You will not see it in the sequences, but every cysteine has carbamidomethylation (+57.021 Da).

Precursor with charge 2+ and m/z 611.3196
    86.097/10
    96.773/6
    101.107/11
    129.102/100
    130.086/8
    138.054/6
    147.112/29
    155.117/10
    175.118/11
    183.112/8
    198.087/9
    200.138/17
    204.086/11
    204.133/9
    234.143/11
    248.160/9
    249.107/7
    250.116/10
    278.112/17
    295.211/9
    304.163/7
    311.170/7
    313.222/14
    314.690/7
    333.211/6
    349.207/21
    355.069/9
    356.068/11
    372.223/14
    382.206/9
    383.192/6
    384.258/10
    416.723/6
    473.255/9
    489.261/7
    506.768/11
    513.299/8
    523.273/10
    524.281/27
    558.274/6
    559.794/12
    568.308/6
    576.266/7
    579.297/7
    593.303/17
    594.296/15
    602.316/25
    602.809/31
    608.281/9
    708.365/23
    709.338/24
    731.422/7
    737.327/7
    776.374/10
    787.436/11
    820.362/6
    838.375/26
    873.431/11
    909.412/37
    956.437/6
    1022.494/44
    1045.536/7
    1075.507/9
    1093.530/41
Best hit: KALAETSGDTTK
ID confidence: almost certain
Modifications: none
Formula: C50H88N14O21
Theoretical neutral mass: 1220.6248 Da
Precursor mass error: -0.2 ppm
Matched intensity: 56%
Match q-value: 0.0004
Order taken from the database: S7-D9
Peak assignments: y1+ = 147.112, y2+ = 248.160, y3+ = 349.207, y6+ = 608.281, y7+ = 709.338, y8+ = 838.375, y9+ = 909.412, y10+ = 1022.494, y11+ = 1093.530, b2+ = 200.138, b3+ = 313.222, b4+ = 384.258, b5+ = 513.299, b9+ = 873.431, y1-H2O+ = 129.102, y1-NH3+ = 130.086, y8-H2O+ = 820.362, b2-NH3+ = 183.112, b3-H2O+ = 295.211, a1+ = 101.107, precursor-H2O++ = 602.316, precursor-NH3++ = 602.809, L/I immonium = 86.097

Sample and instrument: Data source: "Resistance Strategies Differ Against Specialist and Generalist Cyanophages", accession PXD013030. Proteins were proteolysed with trypsin. Instrument used: Q Exactive. Fragmentation used: HCD.